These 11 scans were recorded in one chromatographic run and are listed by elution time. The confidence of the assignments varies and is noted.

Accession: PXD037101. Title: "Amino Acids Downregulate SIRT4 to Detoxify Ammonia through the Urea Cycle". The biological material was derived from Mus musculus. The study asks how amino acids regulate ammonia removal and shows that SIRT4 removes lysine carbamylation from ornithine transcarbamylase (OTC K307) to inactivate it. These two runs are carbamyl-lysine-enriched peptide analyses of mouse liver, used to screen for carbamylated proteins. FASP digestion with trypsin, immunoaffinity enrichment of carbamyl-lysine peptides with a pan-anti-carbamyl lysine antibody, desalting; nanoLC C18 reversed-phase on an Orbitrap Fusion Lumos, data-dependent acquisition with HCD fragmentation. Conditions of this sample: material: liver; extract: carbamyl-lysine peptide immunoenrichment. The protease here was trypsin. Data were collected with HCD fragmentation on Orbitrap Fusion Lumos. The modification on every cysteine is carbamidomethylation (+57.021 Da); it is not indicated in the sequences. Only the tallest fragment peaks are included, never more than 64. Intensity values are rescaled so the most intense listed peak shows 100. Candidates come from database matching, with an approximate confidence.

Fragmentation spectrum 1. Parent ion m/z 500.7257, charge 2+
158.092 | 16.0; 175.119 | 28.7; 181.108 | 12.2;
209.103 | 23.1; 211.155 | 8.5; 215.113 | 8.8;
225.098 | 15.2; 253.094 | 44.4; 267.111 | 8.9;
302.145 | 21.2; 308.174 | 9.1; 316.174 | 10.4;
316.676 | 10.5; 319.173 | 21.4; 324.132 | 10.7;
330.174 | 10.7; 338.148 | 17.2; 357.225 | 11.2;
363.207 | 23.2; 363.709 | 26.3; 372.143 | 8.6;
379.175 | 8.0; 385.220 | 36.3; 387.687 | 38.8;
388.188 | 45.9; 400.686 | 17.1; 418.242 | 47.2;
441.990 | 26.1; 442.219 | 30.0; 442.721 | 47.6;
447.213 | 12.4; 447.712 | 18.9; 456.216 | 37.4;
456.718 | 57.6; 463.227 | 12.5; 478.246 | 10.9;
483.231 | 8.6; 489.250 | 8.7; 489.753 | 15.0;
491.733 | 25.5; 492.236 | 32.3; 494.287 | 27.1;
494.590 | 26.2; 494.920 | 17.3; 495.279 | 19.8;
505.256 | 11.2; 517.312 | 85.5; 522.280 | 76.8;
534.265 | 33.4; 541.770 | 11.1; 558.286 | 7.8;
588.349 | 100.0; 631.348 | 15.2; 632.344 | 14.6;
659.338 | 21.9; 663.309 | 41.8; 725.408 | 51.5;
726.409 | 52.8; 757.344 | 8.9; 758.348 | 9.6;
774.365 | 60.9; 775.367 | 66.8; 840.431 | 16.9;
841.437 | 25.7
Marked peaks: y1 +R = 175.119, y3 +SG = 319.173, y5 +GS = 463.227, y6 +A = 534.265, y7 +E = 663.309, y8^2 +H = 400.686, b3 +[Acetyl]-SAH = 338.148, y1-17 = 158.092, y2-17 = 215.113, y3-17 = 302.145
Top candidate: [Acetyl]-SAHEAGSSGR [99%]
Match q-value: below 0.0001

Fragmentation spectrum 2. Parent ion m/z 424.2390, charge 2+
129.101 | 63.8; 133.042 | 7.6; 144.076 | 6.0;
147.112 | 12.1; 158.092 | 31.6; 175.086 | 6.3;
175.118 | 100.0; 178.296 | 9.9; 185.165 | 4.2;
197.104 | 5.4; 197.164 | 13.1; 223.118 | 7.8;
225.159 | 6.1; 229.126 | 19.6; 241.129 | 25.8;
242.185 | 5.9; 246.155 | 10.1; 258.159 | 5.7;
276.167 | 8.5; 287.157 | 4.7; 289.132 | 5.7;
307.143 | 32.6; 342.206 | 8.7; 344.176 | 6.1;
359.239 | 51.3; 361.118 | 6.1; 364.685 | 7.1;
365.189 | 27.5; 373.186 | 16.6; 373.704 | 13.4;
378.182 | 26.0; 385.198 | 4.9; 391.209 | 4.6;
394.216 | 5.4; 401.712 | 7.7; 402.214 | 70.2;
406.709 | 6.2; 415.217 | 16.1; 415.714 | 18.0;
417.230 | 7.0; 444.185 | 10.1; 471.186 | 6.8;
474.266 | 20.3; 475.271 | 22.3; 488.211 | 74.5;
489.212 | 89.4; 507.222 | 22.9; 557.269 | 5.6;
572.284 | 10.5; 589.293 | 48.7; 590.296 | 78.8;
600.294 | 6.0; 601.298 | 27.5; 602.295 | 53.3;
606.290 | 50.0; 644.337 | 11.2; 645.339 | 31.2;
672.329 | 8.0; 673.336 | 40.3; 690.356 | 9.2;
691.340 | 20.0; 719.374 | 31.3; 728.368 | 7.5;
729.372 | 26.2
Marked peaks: y1 +K = 147.112, y2 +C = 307.143, y3 +A = 378.182, y4 +E = 507.222, y5 +V = 606.290, y6 +I = 719.374, b2 +KI = 242.185, y1-18 = 129.101, y2-18 = 289.132, y4-18 = 489.212, b2-17 = 225.159, imm C(cam) = 133.042
Top candidate: KIVEACK [99%]
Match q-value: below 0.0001
Likely co-fragmented peptide: TRDDLAR [z=2] - y1 = 175.118, y2 = 246.155, y3 = 359.239, y4 = 474.266, b4 = 488.211, y5 = 589.293, b6 = 672.329

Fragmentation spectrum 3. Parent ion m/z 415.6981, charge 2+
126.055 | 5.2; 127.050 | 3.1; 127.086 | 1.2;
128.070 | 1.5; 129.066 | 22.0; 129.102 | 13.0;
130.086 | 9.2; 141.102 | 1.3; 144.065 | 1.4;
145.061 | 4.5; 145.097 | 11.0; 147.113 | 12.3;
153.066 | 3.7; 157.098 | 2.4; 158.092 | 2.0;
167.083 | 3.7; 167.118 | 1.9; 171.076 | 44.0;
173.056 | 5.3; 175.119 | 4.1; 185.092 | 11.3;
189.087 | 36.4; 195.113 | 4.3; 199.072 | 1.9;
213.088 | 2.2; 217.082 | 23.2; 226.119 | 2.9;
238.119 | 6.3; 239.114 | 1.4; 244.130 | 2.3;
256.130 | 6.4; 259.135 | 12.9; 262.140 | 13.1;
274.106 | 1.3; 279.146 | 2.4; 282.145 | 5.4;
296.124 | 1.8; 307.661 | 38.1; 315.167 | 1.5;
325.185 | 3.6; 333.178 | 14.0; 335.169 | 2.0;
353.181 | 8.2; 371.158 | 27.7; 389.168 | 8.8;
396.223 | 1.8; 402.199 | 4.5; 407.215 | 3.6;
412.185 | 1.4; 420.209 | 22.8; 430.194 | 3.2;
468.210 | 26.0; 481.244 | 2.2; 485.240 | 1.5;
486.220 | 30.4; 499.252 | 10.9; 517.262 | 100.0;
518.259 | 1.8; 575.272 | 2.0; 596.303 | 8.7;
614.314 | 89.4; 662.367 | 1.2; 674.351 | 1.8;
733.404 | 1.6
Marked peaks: y1 +K = 147.113, y2 +D = 262.140, y3 +A = 333.178, y4 +S = 420.209, y5 +P = 517.262, y5^2 = 259.135, y6 +P = 614.314, y6^2 = 307.661, b2 +TD = 217.082, y1-18 = 129.102, y1-17 = 130.086, y2-18 = 244.130, y3-18 = 315.167, y4-18 = 402.199, y5-18 = 499.252, y6-18 = 596.303, b2-18 = 199.072, b3-18 = 296.124, a2 = 189.087, PS-28 internal = 157.098, PS-18 internal = 167.083, PP-28 internal = 167.118, PS internal = 185.092, PP internal = 195.113, DP internal = 213.088, PSA-18 internal = 238.119, PSA internal = 256.130, SAD internal = 274.106, PPS internal = 282.145, PPSA internal = 353.181, PSAD internal = 371.158, PPSAD internal = 468.210
Top candidate: TDPPSADK [99%]
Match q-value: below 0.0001

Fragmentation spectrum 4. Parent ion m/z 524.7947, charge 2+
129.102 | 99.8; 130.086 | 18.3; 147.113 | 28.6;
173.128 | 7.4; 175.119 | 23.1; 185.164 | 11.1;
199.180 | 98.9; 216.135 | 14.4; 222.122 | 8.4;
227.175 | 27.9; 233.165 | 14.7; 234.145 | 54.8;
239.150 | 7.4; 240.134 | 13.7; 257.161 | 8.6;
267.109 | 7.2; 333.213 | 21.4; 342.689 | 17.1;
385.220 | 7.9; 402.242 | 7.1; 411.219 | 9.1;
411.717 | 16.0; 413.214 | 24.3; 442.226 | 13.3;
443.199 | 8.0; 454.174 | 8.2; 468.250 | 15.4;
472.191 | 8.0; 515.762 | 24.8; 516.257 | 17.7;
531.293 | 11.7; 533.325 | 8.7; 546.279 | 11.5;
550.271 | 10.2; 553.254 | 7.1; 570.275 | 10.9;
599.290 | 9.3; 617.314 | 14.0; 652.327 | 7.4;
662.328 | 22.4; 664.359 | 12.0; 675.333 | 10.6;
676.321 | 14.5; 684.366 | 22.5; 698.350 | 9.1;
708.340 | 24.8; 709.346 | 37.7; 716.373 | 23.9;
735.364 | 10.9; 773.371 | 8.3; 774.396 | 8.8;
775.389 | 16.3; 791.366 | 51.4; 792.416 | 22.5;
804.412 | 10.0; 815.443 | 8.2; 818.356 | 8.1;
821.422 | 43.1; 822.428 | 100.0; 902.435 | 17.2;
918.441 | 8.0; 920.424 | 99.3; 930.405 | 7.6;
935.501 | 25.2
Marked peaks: y1 +K = 147.113, y2 +S = 234.145, y3 +V = 333.213, y5 +TV = 533.325, y6 +M = 664.359, y7 +Q = 792.416, b2 +KQ = 257.161, b3 +Q = 385.220, b4 +M = 516.257, b5 +T = 617.314, b6 +V = 716.373, b7 +V = 815.443, y1-18 = 129.102, y1-17 = 130.086, y2-18 = 216.135, y7-17 = 775.389, b2-18 = 239.150, b2-17 = 240.134, b5-18 = 599.290
Top candidate: KQQMTVVSK [99%]
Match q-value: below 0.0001

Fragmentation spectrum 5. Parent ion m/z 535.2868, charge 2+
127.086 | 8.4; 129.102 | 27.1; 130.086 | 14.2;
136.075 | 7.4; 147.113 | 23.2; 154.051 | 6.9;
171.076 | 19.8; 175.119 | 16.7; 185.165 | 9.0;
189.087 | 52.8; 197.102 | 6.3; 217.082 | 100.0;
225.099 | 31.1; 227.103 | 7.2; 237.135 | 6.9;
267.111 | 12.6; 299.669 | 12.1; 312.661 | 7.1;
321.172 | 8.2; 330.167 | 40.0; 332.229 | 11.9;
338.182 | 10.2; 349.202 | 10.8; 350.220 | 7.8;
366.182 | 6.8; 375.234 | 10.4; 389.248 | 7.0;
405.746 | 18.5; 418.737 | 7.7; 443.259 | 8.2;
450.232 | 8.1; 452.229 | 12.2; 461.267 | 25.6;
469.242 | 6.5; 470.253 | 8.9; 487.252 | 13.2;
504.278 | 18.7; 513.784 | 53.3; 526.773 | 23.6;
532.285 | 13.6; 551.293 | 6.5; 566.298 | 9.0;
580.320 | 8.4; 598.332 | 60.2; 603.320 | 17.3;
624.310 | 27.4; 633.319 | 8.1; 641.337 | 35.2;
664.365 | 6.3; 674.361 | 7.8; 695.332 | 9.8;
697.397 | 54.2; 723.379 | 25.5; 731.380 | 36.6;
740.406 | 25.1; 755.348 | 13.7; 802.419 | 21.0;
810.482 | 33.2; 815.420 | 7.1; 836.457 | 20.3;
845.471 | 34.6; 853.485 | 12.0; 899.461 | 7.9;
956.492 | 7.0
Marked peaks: y1 +R = 175.119, y3 +TL = 389.248, y4 +D = 504.278, y5 +E = 633.319, y7 +LV = 845.471, b2 +SH = 225.099, b3 +L = 338.182, b5 +VE = 566.298, y4-17 = 487.252, a2 = 197.102, p-17^2 = 526.773
Top candidate: SHLVEDTLR [90%]
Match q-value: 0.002

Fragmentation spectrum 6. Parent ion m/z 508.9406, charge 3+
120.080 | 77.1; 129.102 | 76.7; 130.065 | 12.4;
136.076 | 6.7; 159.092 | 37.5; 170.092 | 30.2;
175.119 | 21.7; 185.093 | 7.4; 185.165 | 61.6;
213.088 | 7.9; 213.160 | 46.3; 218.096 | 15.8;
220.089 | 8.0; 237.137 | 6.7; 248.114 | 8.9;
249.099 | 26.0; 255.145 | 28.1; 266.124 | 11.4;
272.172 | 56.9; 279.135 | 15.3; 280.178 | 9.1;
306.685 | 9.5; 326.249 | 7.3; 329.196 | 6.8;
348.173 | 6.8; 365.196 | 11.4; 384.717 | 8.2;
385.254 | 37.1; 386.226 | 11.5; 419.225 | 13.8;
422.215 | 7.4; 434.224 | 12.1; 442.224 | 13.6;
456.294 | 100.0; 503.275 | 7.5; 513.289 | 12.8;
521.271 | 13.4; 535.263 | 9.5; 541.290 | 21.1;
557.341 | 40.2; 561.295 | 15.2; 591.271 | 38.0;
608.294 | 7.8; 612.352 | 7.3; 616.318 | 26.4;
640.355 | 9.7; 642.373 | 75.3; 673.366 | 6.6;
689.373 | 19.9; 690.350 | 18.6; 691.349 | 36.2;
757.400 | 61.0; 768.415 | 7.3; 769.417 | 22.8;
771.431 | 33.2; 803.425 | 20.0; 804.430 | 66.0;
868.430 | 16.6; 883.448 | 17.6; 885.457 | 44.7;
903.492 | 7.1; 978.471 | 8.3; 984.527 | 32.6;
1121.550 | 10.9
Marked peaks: y1 +R = 175.119, y2 +P = 272.172, y3 +I = 385.254, y4 +A = 456.294, y5 +W = 642.373, y6 +D = 757.400, y7 +Q = 885.457, y8 +V = 984.527, y9^2 +H = 561.295, y11^2 +KQ = 689.373, b4 = 541.290, b5 +V = 640.355, b6 +Q = 768.415, b7 +D = 883.448, b7^2 = 442.224, b8^2 +W = 535.263, y2-17 = 255.145, y7-17 = 868.430, y7-18^2 = 434.224, y10-18^2 = 616.318, HV internal = 237.137, QH internal = 266.124, QHV internal = 365.196, imm F = 120.080, imm W = 159.092
Top candidate: FKQHVQDWAIPR [99%]
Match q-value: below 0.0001

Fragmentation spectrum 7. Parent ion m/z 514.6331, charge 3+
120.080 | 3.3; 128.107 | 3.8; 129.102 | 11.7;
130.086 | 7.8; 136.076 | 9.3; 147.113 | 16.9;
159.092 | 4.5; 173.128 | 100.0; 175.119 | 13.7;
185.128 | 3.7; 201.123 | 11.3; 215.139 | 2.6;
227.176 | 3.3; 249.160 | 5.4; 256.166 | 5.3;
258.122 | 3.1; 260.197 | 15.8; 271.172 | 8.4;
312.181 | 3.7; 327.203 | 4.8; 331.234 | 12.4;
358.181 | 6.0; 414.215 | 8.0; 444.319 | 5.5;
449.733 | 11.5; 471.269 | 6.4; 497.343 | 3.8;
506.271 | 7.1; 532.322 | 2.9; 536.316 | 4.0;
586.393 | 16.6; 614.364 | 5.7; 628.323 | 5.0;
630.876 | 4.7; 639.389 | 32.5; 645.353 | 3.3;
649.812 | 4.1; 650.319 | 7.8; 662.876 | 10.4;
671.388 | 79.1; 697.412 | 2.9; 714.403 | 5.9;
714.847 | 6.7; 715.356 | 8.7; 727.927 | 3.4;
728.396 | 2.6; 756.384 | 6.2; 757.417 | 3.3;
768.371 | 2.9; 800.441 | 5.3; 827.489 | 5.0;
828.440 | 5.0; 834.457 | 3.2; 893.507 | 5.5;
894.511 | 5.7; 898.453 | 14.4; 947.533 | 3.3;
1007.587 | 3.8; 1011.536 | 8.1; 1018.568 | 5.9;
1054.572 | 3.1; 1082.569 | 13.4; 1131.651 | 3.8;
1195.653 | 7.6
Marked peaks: y1 +K = 147.113, y2 +L = 260.197, y3 +A = 331.234, y4 +I = 444.319, y6 +AA = 586.393, y10^2 = 536.316, y11^2 +R = 614.364, y12^2 +N = 671.388, y13^2 +I = 727.927, b2 +SI = 201.123, b4 +NR = 471.269, b6 +PM[Oxidation] = 715.356, b6^2 = 358.181, b7 +L = 828.440, y1-18 = 129.102, y1-17 = 130.086, y12-64^2 = 639.389, y12-17^2 = 662.876, a2 = 173.128, a7 = 800.441, AI internal = 185.128, AAI internal = 256.166, AAIA internal = 327.203
Top candidate: SINRPM[Oxidation]LQAAIALK [99%]
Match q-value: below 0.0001

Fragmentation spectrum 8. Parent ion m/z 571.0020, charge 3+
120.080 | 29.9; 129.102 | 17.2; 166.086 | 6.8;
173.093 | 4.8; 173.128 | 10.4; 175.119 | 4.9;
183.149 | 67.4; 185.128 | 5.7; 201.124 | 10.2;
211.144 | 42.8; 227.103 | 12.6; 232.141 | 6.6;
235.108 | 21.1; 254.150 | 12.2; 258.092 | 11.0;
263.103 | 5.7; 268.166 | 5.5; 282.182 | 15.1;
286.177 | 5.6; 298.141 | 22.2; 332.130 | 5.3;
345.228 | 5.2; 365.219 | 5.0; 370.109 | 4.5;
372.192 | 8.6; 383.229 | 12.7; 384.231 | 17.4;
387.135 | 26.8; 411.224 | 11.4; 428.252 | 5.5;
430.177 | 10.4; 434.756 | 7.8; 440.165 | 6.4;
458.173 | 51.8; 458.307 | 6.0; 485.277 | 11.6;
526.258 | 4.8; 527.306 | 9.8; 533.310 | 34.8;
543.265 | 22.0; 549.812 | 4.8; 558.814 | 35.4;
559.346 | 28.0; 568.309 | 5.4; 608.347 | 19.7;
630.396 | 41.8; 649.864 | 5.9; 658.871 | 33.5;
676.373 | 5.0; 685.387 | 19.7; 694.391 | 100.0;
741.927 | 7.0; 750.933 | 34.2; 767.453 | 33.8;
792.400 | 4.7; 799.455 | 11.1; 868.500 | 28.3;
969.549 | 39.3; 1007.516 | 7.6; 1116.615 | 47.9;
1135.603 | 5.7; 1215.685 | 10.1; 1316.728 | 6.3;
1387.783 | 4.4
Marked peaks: y1 +R = 175.119, y2 +G = 232.141, y3 +L = 345.228, y4 +L = 458.307, y6 +AT = 630.396, y7 +H = 767.453, y7^2 = 384.231, y8 +T = 868.500, y8^2 = 434.756, y9 +T = 969.549, y9^2 = 485.277, y10 +F = 1116.615, y10^2 = 558.814, y11 +V = 1215.685, y11^2 = 608.347, y12 +T = 1316.728, y12^2 = 658.871, y13 +A = 1387.783, y13^2 = 694.391, y14^2 +I = 750.933, y15^2 +P = 799.455, y15^3 = 533.310, b2 +LP = 211.144, y10-18^2 = 549.812, y12-18^2 = 649.864, y13-18^2 = 685.387, y14-18^2 = 741.927, a2 = 183.149, AT internal = 173.093, TV-28 internal = 173.128, IA internal = 185.128, TV internal = 201.124, IAT-18 internal = 268.166, PIA internal = 282.182, IAT internal = 286.177, PIAT internal = 383.229, imm F = 120.080
Top candidate: LPIATVFTTHATLLGR [99%]
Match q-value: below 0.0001

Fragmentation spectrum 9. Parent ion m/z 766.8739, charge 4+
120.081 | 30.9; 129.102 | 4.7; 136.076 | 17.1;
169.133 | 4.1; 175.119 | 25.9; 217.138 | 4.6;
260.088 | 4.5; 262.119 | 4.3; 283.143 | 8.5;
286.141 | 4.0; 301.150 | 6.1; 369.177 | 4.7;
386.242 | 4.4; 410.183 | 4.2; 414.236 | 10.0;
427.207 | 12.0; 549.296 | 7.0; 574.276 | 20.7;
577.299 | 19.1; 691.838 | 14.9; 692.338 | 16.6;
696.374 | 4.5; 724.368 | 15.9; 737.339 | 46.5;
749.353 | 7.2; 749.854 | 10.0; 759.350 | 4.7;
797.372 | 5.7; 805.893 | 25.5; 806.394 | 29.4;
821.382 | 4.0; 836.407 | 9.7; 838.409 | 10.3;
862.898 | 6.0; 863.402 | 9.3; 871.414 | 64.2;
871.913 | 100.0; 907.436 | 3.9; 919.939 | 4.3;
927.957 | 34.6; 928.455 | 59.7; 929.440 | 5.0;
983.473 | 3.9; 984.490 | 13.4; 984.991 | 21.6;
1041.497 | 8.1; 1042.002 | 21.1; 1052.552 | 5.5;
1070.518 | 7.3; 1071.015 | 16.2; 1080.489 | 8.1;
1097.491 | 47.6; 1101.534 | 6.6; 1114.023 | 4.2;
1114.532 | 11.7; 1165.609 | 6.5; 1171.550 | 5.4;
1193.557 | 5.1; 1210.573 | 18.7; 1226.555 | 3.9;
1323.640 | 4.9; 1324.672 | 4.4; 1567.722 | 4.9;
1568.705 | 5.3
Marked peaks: y1 +R = 175.119, y3 +HD = 427.207, y4 +F = 574.276, y5 +Y = 737.339, y5^2 = 369.177, y6 +V = 836.407, y7 +F = 983.473, y9 +EN = 1226.555, y10^2 +R = 691.838, y11^2 +D = 749.353, y12^2 +I = 805.893, y13^2 +M = 871.414, y14^2 +L = 927.957, y16^2 +DL = 1042.002, y17^2 +G = 1070.518, y18^2 +S = 1114.023, b3 +KGD = 301.150, b4 +I = 414.236, b5 +Y = 577.299, b6 +F = 724.368, b7 +N = 838.409, b10 +SGD = 1097.491, b11 +L = 1210.573, b12 +L = 1323.640, b17^2 = 984.490, b18^2 +N = 1041.497, y3-17 = 410.183, y8-17 = 1080.489, y12-17^2 = 797.372, y13-17^2 = 862.898, b3-18 = 283.143, b7-17 = 821.382, b8-18 = 907.436, b11-17 = 1193.557, a4 = 386.242, a6 = 696.374, SGD internal = 260.088, FN internal = 262.119, GDI internal = 286.141, imm F = 120.081, imm Y = 136.076, y10^2 isotope = 692.338, y11^2 isotope = 749.854, y12^2 isotope = 806.394, y13-17^2 isotope = 863.402, y13^2 isotope = 871.913, y14^2 isotope = 928.455, b17^2 isotope = 984.991, y17^2 isotope = 1071.015
Top candidate: KGDIYFNSGDLLMIDRENFVYFHDR [99%]
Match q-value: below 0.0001

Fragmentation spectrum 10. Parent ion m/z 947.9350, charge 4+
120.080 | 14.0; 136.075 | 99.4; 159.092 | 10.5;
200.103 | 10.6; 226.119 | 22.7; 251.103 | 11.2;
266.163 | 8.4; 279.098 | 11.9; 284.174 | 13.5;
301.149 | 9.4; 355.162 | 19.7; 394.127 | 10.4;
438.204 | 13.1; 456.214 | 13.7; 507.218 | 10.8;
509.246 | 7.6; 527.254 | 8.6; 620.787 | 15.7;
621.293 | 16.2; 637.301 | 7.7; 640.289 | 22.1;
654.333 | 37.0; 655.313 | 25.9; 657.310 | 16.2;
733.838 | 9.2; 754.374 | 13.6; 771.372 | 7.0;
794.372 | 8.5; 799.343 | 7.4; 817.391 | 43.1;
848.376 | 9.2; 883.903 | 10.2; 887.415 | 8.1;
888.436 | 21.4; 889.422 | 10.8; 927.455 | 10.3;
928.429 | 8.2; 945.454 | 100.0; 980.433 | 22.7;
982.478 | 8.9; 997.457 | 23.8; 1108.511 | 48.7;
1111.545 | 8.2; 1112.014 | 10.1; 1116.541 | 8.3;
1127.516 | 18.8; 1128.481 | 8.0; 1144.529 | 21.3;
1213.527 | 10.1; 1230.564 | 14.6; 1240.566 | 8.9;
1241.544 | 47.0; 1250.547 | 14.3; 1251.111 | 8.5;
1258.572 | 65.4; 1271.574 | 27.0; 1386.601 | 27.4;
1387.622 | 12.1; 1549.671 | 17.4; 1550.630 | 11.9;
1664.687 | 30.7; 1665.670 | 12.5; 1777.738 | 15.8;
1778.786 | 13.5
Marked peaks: y2 +HK = 284.174, y6 = 654.333, y7 +Y = 817.391, y8 +A = 888.436, y9 +G = 945.454, y10 +Y = 1108.511, y11 +Y = 1271.574, y12 +D = 1386.601, y13 +Y = 1549.671, y14 +D = 1664.687, b5 = 657.310, b6 +P = 754.374, b8 +GW = 997.457, b9 +F = 1144.529, b10 +N = 1258.572, y2-18 = 266.163, y6-17 = 637.301, y9-17 = 928.429, y24-18^2 = 1387.622, b5-17 = 640.289, b7-17 = 794.372, b8-17 = 980.433, b9-17 = 1127.516, b10-18 = 1240.566, b10-17 = 1241.544, b10-18^2 = 620.787, b12-17^2 = 733.838, b14-18^2 = 848.376, b15-18^2 = 883.903, b19-17^2 = 1112.014, b21-18^2 = 1250.547, a9 = 1116.541, AQ internal = 200.103, PQ internal = 226.119, DY-28 internal = 251.103, DY internal = 279.098, TAQ internal = 301.149, PQE internal = 355.162, imm F = 120.080, imm Y = 136.075, imm W = 159.092, b10-18^2 isotope = 621.293
Top candidate: QGWERPGWFNPQETAQVLDYDYYGAYGNQAHK [90%]
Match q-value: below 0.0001

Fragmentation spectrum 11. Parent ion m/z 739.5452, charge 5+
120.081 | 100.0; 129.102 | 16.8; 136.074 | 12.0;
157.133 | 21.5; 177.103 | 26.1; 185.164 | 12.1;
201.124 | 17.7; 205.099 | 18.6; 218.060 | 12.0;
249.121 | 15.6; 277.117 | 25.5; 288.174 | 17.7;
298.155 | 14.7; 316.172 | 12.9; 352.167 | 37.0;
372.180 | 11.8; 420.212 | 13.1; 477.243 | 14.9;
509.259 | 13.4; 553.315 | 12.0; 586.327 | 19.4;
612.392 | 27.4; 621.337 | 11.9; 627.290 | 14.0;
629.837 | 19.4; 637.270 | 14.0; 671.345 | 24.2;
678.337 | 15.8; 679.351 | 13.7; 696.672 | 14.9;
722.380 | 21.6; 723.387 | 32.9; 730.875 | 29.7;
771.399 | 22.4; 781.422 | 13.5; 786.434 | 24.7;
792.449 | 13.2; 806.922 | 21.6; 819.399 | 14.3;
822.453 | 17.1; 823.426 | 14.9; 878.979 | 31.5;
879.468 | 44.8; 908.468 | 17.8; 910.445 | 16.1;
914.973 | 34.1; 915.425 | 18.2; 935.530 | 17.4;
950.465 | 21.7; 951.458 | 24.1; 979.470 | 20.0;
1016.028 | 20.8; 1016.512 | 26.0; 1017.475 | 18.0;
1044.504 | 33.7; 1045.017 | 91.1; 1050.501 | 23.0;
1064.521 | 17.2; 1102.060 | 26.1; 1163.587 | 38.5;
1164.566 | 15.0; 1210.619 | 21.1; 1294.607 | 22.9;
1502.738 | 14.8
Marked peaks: y5 = 586.327, y6 +H = 723.387, y7 +V = 822.453, y8 +I = 935.530, y10^2 +HW = 629.837, y13^2 +ELA = 786.434, y15^2 +GQ = 878.979, y19^2 = 1044.504, y19^3 = 696.672, b2 +GF = 205.099, b3 +F = 352.167, y1-18 = 129.102, y10-17^2 = 621.337, y16-17^2 = 950.465, a2 = 177.103, imm F = 120.081
Top candidate: GFFLGCGFNSAGMM[Oxidation]LGGGCGQELAHWIVHGRPEK [45%]; alternatively GFFLGCGFNSAGM[Oxidation]MLGGGCGQELAHWIVHGRPEK [40%]
Same sequence; the site is what is uncertain.